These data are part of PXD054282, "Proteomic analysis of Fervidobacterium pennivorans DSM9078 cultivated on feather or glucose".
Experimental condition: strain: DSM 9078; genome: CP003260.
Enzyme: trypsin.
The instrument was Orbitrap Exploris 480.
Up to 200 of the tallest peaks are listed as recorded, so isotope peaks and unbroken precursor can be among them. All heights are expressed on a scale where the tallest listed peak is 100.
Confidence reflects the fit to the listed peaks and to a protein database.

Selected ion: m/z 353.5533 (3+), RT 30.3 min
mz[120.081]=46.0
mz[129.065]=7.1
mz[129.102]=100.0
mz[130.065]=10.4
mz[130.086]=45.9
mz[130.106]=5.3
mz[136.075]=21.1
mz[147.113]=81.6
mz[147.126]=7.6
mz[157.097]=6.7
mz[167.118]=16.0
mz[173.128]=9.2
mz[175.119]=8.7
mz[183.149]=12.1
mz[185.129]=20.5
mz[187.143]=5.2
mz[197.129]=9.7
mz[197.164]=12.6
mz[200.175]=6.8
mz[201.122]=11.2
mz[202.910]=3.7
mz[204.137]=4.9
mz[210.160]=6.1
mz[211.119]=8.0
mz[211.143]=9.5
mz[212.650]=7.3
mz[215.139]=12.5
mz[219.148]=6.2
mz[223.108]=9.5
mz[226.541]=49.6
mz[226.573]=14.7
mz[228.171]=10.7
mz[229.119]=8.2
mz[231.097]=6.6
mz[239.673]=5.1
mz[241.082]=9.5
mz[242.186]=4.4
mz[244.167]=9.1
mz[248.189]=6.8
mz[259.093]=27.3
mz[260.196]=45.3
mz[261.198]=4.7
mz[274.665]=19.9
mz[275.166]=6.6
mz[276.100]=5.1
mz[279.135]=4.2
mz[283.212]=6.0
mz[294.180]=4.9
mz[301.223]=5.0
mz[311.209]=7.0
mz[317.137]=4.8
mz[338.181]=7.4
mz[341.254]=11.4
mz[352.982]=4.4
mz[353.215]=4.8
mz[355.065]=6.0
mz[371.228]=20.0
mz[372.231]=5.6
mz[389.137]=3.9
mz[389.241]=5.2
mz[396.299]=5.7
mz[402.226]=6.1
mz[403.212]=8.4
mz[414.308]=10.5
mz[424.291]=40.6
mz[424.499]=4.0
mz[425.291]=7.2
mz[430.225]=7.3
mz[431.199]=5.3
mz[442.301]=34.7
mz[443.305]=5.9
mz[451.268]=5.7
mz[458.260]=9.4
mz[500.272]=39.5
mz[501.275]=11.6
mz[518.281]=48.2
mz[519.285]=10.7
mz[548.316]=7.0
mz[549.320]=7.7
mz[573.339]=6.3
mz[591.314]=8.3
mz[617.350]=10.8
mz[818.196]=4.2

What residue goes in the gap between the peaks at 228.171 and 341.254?
Delta = 113.083; match: leucine or isoleucine (L/I) (residue mass 113.084).

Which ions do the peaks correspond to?
ion	m/z
y1	147.113
y2	260.196
y3	389.241
y4	518.281
y5	617.350
b2	228.171
b3	341.254
b4	442.301
y1-H2O	129.102
y1-NH3	130.086
y2-H2O	242.186
y3-H2O	371.228
y4-H2O	500.272
b2-H2O	210.160
b2-NH3	211.143
b4-H2O	424.291
b4-H2O++	212.650
a2	200.175
a4	414.308
y1-H2O 13C	130.106
y2 13C	261.198
y3-H2O 13C	372.231
b4-H2O 13C	425.291
b4 13C	443.305
y4-H2O 13C	501.275
y4 13C	519.285

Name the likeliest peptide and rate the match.
KVLTVEEIK (99%)

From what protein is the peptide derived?
Oligoendopeptidase F (Ferpe_1520, H9UDJ5), residues 175 to 183.

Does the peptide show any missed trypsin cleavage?
1 in total, after K1.

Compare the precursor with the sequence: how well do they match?
The theoretical value, m/z 353.5534, yields a relative error of -0.2 ppm.

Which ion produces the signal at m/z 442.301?
m/z 442.301 is due to b4, that is, the first 4 residues (KVLT), charge 1+.